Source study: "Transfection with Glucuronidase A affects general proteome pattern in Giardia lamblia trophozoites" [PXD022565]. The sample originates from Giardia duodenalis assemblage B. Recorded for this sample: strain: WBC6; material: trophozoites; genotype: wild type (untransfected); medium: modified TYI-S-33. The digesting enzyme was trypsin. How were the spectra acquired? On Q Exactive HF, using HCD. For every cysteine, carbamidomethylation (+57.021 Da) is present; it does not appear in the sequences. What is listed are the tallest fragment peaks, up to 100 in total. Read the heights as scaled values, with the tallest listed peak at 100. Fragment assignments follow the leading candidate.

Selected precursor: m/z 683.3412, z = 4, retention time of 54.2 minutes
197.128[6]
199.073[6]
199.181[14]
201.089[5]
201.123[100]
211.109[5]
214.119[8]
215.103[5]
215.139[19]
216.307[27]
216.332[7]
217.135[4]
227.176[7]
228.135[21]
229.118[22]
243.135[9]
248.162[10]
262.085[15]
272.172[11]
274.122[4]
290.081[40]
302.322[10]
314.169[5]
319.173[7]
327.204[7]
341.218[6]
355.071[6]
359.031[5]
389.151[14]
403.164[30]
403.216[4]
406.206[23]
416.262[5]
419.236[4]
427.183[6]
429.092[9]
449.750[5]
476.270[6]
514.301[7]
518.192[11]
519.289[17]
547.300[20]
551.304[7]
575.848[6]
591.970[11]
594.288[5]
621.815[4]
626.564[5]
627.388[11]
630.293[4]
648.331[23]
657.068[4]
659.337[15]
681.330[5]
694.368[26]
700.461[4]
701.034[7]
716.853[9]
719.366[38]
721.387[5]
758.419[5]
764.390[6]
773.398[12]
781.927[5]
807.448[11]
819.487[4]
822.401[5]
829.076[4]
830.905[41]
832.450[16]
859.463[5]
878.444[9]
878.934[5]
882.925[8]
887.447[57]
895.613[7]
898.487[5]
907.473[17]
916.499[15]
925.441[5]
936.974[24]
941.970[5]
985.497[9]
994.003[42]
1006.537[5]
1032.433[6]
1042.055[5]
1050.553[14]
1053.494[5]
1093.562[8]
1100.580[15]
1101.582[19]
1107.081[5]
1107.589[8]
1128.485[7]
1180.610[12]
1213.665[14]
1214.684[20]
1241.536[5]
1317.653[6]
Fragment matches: {"248.162": "y2+ +TK", "476.270": "y4+ +EV", "907.473": "y8+", "1006.537": "y9+ +V", "1093.562": "y10+ +S", "547.300": "y10++", "1180.610": "y11+ +S", "1317.653": "y12+ +H", "659.337": "y12++", "716.853": "y13++ +D", "773.398": "y14++ +I", "830.905": "y15++ +D", "887.447": "y16++ +L", "591.970": "y16+++", "936.974": "y17++ +V", "994.003": "y18++ +N", "1050.553": "y19++ +L", "1107.081": "y20++ +L", "229.118": "b2+ +DL", "389.151": "b3+ +C", "518.192": "b4+ +E", "764.390": "y14-H2O++", "822.401": "y15-NH3++", "878.444": "y16-H2O++", "878.934": "y16-NH3++", "985.497": "y18-NH3++", "211.109": "b2-H2O+", "201.123": "a2+", "199.181": "int. LL-CO", "214.119": "int. NV", "215.139": "int. EL-CO", "227.176": "int. LL", "228.135": "int. LN", "243.135": "int. EL", "262.085": "int. CE-CO", "274.122": "int. LC", "290.081": "int. CE", "327.204": "int. LNV", "341.218": "int. LLN", "403.164": "int. LCE", "1107.589": "y20++ M+1"}
Likeliest peptide: DLCELLNVLDIDHSSVSSKEEVTK - confident, 99%
Mods: only the fixed ones; Cleavages seen: 17 of 23; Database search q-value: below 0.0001; Stretches of unproven order: D1-L2, S17-E20, E21-V22, T23-K24